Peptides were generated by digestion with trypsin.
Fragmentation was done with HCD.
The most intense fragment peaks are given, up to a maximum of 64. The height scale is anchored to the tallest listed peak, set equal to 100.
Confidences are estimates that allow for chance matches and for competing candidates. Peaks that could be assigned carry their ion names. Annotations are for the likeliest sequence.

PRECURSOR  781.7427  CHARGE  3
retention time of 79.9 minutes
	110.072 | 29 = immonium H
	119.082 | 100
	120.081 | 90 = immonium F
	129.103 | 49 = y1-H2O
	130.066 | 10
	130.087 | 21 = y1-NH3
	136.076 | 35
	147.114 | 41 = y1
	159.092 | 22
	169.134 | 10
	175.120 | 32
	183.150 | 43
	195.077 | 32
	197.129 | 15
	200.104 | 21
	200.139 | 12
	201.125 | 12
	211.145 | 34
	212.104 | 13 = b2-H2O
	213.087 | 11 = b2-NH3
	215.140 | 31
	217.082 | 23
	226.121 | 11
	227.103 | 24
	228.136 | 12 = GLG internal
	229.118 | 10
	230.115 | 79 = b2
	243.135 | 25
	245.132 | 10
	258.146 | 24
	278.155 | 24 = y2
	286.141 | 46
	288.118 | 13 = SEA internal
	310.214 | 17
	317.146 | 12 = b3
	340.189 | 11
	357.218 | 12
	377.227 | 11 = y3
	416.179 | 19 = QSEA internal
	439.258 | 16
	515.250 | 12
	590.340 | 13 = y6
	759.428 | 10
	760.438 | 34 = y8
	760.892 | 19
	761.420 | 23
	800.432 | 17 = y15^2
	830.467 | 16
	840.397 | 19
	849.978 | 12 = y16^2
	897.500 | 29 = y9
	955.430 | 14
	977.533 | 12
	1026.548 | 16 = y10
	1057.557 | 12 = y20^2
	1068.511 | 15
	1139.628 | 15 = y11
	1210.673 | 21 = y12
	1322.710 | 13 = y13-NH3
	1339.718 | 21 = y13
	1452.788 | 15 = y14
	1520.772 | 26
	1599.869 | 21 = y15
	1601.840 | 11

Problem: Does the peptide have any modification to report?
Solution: No, none.

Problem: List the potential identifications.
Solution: TQSEAQVFLEALEHGLGGVVMK, probability 0.90